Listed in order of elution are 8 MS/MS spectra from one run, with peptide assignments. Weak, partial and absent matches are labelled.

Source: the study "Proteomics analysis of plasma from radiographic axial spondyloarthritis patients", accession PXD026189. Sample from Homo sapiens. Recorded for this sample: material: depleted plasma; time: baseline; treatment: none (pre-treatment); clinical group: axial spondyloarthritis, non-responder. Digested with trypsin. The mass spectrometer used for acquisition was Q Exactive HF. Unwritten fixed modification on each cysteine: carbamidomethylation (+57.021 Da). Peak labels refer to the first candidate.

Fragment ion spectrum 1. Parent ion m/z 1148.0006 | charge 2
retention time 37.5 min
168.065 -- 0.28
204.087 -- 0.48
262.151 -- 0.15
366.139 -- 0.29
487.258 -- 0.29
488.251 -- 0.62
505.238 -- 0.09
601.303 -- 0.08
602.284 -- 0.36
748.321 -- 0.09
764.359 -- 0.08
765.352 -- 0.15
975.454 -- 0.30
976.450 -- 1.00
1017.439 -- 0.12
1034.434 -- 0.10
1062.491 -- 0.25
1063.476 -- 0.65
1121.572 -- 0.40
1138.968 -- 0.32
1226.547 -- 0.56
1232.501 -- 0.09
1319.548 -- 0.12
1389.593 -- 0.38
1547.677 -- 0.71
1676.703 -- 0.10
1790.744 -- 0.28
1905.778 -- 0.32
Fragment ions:
y2 +SR 262.151
y4 +PQ[+0.9840] 488.251
y5 +N 602.284
y6 +Y 765.352
y8 +PN 976.450
y9 +S 1063.476
y10 +Y 1226.547
y11 +Y 1389.593
y13 +GT 1547.677
y14 +E 1676.703
y15 +N 1790.744
y16 +N[+0.9840] 1905.778
b4 505.238
b6 +NE 748.321
b10 1232.501
b11 +S 1319.548
b17^2 1017.439
Candidate: FNKN[+0.9840]NEGTYYSPNYNPQ[+0.9840]SR
Estimated probability: 0.80
Runners-up: FNKN[+0.9840]NEGTYYSPN[+0.9840]YNPQSR [0.10]; FNKN[+0.9840]NEGTYYSPNYN[+0.9840]PQSR [0.10]
Positional isomers that this scan does not fully resolve.
Measured neutral mass: 2293.987 Da

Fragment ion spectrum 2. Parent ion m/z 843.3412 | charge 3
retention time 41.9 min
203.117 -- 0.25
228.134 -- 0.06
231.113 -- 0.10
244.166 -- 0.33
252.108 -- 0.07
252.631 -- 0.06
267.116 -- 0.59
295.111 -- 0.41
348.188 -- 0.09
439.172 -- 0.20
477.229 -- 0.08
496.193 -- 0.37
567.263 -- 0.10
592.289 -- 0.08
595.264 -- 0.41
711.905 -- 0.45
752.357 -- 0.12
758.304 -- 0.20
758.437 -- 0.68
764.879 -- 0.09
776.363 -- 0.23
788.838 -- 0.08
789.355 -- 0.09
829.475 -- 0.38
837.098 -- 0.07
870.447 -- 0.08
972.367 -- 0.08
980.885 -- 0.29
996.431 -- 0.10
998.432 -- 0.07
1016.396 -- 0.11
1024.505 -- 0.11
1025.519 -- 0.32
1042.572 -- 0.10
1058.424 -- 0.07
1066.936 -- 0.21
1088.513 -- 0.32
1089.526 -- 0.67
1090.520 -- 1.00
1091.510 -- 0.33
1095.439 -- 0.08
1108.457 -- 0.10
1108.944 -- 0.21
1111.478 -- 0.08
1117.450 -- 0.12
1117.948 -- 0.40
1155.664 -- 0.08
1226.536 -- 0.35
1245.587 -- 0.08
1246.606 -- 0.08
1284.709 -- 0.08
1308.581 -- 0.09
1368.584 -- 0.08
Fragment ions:
y3 +SNK 348.188
y4 +E 477.229
y6 +FQ 752.357
y8 +ED 996.431
y11 +KED 1368.584
y16^2 980.885
y17^2 +A 1016.396
y18^2 +T 1066.936
y19^2 +T 1117.450
b2 +M[+15.9949]F 295.111
y16-NH3^2 972.367
y18-NH3^2 1058.424
y19-H2O^2 1108.457
y19-NH3^2 1108.944
b2-CH4SO 231.113
a2 267.116
Candidate: M[+15.9949]FTTAPDQVDKEDEDFQESNK and a calcium ion in place of two protons (+37.947 Da), position not fixed by the fragments
Estimated probability: 0.40
Runners-up: none of these [0.60]
Measured neutral mass: 2527.002 Da

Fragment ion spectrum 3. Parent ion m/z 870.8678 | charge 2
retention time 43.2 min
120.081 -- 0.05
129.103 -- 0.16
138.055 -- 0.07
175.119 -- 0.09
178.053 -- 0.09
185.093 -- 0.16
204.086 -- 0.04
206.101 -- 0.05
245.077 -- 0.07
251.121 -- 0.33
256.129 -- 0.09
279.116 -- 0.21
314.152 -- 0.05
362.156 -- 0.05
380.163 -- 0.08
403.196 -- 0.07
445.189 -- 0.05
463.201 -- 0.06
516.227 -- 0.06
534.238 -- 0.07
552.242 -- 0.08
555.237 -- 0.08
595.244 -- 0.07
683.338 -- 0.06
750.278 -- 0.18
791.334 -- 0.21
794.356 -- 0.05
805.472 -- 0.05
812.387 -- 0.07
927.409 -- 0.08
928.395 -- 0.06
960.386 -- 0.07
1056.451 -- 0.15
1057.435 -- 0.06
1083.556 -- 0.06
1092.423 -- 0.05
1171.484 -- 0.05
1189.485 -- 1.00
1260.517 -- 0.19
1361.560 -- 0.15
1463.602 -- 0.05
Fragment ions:
y6 750.278
y9 +DQV 1092.423
y10 +P 1189.485
y10^2 595.244
y11 +A 1260.517
y12 +T 1361.560
b2 +MF 279.116
b3 +T 380.163
b5 +TA 552.242
y2-H2O 245.077
y8-NH3 960.386
y10-H2O 1171.484
b3-H2O 362.156
b4-H2O 463.201
b5-H2O 534.238
a2 251.121
int(PDQVD) 555.237
int(PDQVDK) 683.338
Imm-F 120.081
Candidate: MFTTAPDQVDKEDED
Estimated probability: 0.90
Chemical formula: C72H109N17O31S | Share of listed intensity explained: 61% | Bond coverage: 6 of 14 | Measured neutral mass: 1739.721 Da

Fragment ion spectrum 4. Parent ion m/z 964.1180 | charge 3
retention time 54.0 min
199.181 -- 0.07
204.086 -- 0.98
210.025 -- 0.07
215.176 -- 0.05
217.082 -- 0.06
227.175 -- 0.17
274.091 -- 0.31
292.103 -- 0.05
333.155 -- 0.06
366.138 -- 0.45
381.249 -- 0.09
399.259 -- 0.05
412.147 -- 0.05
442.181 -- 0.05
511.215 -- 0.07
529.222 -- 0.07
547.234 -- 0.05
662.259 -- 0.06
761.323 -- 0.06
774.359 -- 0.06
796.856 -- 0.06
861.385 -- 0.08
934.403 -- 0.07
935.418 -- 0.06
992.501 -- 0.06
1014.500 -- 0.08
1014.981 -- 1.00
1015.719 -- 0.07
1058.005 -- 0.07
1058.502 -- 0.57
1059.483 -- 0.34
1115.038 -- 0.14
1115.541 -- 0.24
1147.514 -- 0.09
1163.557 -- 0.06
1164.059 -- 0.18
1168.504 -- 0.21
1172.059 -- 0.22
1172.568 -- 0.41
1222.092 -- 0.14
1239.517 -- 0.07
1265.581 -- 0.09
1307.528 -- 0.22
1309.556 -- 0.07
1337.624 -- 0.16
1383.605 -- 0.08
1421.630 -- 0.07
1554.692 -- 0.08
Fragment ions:
y8 992.501
y13^2 796.856
y14^2 +E 861.385
y17^2 +PPL 1014.981
y18^2 +S 1058.502
y19^2 +L 1115.038
y20^2 +N[+0.9840] 1172.568
y21^2 +V 1222.092
y22^2 +S 1265.581
y24^2 +GS 1337.624
b2 +SE 217.082
b6 547.234
b7 +N[+0.9840] 662.259
y20-H2O^2 1163.557
b6-H2O 529.222
y19^2 isotope 1115.541
Candidate: SEGSSVN[+0.9840]LSPPLEQ[+0.9840]CVPDRGQQYQGR
Estimated probability: 0.60
Runners-up: SEGSSVN[+0.9840]LSPPLEQCVPDRGQ[+0.9840]QYQGR [0.10]; SEGSSVN[+0.9840]LSPPLEQCVPDRGQQYQ[+0.9840]GR [0.10]; SEGSSVN[+0.9840]LSPPLEQCVPDRGQQ[+0.9840]YQGR [0.05]
Positional isomers that this scan does not fully resolve.
Measured neutral mass: 2889.332 Da

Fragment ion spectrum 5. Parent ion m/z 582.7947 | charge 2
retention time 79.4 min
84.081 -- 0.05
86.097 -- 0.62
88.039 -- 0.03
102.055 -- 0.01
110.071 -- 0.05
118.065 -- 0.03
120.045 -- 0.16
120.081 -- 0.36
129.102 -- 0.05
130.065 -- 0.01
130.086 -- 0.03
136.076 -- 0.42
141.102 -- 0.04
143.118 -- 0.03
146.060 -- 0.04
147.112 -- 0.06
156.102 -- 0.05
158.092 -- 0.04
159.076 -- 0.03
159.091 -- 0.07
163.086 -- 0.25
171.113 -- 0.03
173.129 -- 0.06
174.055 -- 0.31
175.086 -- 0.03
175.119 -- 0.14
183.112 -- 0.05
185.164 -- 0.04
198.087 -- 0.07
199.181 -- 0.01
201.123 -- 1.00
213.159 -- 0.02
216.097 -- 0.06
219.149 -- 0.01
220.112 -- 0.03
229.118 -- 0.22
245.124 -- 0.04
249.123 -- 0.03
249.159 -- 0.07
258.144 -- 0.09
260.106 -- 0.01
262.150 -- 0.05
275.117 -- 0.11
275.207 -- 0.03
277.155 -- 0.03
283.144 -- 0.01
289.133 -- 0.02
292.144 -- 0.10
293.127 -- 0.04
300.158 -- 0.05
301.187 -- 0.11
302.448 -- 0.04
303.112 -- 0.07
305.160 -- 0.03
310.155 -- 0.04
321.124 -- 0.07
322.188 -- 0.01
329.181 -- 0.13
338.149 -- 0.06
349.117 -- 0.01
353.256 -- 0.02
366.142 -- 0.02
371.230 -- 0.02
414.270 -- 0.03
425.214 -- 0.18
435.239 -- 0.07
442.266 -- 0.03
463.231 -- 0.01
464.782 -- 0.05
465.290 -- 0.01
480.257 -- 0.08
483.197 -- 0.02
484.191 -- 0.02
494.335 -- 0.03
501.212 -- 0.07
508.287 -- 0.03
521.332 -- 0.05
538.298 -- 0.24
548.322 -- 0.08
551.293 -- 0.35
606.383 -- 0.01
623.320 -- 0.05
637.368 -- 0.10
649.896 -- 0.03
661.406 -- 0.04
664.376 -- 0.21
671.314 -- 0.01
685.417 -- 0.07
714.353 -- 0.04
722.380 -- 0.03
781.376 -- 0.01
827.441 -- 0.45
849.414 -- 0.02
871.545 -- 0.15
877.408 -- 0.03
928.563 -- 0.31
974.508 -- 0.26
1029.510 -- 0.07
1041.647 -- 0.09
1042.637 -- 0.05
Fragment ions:
y1 +R 175.119
y2 +F 322.188
y4 +SA 480.257
y5 +A 551.293
y6 +I 664.376
y7 +Y 827.441
y8 +F 974.508
b2 +W[+3.9949]F 338.149
b3 +Y 501.212
y1-NH3 158.092
y2-NH3 305.160
y4-NH3 463.231
b3-H2O 483.197
a1 163.086
a2 310.155
Imm-L/I 86.097
Imm-F 120.081
Imm-Y 136.076
Imm-W 159.091
Candidate: W[+3.9949]FYIASAFR
Estimated probability: 0.90
Chemical formula: C58H77N13O13 | Share of listed intensity explained: 38% | Bond coverage: 7 of 8 | Measured neutral mass: 1163.575 Da

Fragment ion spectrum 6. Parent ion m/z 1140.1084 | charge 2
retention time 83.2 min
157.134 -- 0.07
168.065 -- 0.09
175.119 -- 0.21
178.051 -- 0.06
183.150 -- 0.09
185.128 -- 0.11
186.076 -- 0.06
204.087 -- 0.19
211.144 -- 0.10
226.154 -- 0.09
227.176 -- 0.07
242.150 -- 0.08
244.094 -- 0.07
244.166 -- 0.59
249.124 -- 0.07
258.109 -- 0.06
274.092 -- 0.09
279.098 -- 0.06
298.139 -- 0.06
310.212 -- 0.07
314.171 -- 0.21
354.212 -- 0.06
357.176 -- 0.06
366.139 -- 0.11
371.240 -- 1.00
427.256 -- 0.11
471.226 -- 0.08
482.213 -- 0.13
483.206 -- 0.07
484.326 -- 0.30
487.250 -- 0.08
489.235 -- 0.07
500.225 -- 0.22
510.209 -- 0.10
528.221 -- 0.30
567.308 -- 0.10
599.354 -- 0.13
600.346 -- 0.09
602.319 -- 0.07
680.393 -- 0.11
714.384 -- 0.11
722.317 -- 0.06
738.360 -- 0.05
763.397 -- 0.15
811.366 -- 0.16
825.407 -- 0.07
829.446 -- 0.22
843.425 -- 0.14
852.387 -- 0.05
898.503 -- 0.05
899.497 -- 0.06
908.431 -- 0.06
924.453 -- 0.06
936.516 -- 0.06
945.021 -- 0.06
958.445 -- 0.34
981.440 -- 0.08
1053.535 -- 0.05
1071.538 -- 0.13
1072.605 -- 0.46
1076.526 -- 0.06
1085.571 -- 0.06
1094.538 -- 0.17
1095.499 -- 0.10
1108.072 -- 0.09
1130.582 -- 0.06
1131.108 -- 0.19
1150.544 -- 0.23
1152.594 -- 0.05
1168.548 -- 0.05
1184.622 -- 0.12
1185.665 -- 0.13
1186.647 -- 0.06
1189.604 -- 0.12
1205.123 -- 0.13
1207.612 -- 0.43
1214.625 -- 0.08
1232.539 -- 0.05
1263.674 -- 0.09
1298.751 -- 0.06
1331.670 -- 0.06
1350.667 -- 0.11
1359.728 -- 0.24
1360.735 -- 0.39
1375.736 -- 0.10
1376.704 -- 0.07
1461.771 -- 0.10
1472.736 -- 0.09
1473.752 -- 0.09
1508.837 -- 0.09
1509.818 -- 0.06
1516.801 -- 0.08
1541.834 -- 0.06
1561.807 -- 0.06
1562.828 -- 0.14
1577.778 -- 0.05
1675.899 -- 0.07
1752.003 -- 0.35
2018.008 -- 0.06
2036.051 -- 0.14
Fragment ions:
y2 +PK 244.166
y4 +QD 487.250
y5 +I 600.346
y6 +Y 763.397
y9 +PLV 1072.605
y10 +I 1185.665
y11 +L 1298.751
y13 +NE 1541.834
y15 +PL 1752.003
y16^2 +H 945.021
b2 +EN 244.094
b4 +FH 528.221
b6 +PL 738.360
b7 +N 852.387
b8 +E 981.440
b9 +L 1094.538
b10 +I 1207.612
b13 +PLV 1516.801
b17 2036.051
y2-H2O 226.154
y16-NH3^2 936.516
b4-H2O 510.209
b9-H2O 1076.526
b10-H2O 1189.604
b17-H2O 2018.008
a4 500.225
parent-H2O^2 1131.108
int(PLV) 310.212
int(LNE) 357.176
Candidate: ENFHPLNELIPLVYIQDPK
Estimated probability: 0.99
Chemical formula: C107H163N25O30 | Share of listed intensity explained: 34% | Bond coverage: 12 of 18 | Measured neutral mass: 2278.202 Da

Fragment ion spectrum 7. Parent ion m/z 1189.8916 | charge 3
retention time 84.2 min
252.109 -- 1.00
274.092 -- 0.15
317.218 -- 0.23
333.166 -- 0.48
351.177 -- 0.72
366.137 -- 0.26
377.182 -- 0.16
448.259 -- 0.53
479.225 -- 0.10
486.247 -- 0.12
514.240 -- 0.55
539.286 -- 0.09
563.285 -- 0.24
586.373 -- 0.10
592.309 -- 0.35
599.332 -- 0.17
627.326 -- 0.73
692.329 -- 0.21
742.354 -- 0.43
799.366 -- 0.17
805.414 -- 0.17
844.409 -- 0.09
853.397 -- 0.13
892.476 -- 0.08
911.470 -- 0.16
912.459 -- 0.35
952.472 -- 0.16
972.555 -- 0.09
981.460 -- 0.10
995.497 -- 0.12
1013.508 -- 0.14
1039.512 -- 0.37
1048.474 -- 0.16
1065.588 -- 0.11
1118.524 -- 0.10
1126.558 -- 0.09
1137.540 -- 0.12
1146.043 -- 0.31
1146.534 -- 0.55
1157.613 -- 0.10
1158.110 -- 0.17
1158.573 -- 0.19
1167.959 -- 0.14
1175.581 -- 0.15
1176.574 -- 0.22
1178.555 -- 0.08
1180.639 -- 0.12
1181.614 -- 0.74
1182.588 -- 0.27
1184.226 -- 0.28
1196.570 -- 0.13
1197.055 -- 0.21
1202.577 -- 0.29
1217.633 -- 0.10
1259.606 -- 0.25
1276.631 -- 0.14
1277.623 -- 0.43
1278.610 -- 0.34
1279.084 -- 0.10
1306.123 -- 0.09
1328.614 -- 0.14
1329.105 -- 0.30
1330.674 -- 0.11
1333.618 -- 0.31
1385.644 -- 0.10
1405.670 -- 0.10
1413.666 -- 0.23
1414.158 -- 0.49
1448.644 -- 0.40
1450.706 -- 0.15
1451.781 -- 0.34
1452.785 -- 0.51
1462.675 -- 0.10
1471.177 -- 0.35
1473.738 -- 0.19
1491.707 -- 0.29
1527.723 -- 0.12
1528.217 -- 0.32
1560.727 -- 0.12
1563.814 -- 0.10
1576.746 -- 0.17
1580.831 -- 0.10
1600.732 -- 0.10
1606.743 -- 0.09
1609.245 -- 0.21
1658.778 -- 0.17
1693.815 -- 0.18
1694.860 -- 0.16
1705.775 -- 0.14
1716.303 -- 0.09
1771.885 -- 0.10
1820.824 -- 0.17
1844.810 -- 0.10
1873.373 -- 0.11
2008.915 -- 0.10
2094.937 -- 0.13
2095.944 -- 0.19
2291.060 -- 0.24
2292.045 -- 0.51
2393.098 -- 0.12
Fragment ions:
y3 +GLK 317.218
y4 +M 448.259
y5 +D 563.285
y6 +E 692.329
y7 +L 805.414
y8 +F 952.472
y9 +S 1039.512
y10 +Y 1202.577
y11 +M 1333.618
y12 +D 1448.644
y13 +K 1576.746
y14 +E 1705.775
y14^2 853.397
y18 2094.937
y20 +PV 2291.060
y20^2 1146.043
y21^2 +T 1196.570
y23^2 +TY 1328.614
y25^2 +GI 1413.666
y26^2 +N[+0.9840] 1471.177
y27^2 +I 1527.723
y28^2 +Y 1609.245
y29^2 +V 1658.778
b2 +HN 252.109
b3 +V 351.177
b4 +Y 514.240
b5 +I 627.326
b6 +N[+0.9840] 742.354
b7 +G 799.366
b8 +I 912.459
b9 +T 1013.508
b10 +Y 1176.574
b11 +T 1277.623
b13 +PV 1473.738
b27^2 1560.727
y26-NH3^2 1462.675
y28-NH3^2 1600.732
b3-H2O 333.166
b9-H2O 995.497
b11-H2O 1259.606
a4 486.247
a5 599.332
parent-NH3^3 1184.226
int(NVY) 377.182
y23^2 isotope 1329.105
y25^2 isotope 1414.158
y27^2 isotope 1528.217
y18 isotope 2095.944
y20 isotope 2292.045
Candidate: HNVYIN[+0.9840]GITYTPVSSTNEKDMYSFLEDMGLK
Estimated probability: 0.99
Chemical formula: C158H239N37O53S2 | Share of listed intensity explained: 62% | Bond coverage: 23 of 30 | Measured neutral mass: 3566.653 Da

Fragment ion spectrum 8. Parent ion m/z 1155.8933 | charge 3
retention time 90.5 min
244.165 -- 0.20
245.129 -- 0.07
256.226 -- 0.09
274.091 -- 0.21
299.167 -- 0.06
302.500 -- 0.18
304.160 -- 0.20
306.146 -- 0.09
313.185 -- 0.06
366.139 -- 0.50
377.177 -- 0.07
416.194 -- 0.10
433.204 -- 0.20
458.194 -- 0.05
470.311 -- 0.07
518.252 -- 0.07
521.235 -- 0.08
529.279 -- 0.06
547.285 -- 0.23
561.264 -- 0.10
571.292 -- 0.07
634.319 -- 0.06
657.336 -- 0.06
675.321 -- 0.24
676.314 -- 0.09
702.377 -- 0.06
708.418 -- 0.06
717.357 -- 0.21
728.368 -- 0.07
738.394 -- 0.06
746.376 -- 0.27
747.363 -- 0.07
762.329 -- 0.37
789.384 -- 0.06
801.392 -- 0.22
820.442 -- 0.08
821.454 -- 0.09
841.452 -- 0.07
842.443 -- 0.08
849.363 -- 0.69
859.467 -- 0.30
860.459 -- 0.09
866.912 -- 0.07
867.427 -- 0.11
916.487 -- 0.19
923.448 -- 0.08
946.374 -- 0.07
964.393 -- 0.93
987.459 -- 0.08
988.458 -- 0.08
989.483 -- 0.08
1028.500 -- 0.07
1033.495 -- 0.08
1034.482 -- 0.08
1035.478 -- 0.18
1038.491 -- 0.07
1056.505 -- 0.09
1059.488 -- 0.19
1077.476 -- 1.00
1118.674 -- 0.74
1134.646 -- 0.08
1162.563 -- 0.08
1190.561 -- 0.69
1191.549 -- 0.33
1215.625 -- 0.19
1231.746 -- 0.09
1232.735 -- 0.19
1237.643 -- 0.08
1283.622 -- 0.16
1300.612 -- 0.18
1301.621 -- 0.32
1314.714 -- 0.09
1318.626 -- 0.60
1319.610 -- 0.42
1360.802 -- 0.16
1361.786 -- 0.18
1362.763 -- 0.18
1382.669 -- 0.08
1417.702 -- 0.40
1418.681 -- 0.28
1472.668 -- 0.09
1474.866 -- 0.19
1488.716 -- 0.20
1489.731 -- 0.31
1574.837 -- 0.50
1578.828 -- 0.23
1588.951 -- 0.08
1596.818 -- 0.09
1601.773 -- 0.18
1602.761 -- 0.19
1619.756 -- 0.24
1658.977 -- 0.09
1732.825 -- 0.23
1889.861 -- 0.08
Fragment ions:
y2 +ER 304.160
y3 +E 433.204
y4 +Q 561.264
y6 +SN 762.329
y7 +S 849.363
y8 +D 964.393
y9 +L 1077.476
y10 +L 1190.561
y11 +Q 1318.626
y12 +V 1417.702
y13 +A 1488.716
y14 +M 1619.756
b3 +SFA 306.146
b4 +A 377.177
b6 +GI 547.285
b8 +QA 746.376
b9 +L 859.467
b10 +G 916.487
b17 1601.773
b18 +M 1732.825
y8-H2O 946.374
y9-H2O 1059.488
y11-H2O 1300.612
y11-NH3 1301.621
y14-NH3 1602.761
y14-H2O^2 801.392
y16-H2O^2 923.448
b5-H2O 416.194
b6-H2O 529.279
b7-H2O 657.336
b8-H2O 728.368
b9-H2O 841.452
b9-NH3 842.443
int(ML) 245.129
int(IQA) 313.185
y13 isotope 1489.731
Candidate: SFAAGIQALGGTNINDAMLMAVQLLDSSNQEER with an M+1 precursor
Estimated probability: 0.65
Runners-up: SFAAGIQALGGTNIN[+0.9840]DAMLMAVQLLDSSNQEER [0.10]; SFAAGIQALGGTN[+0.9840]INDAMLMAVQLLDSSNQEER [0.10]; none of these [0.15]
Measured neutral mass: 3464.658 Da (M+1 peak)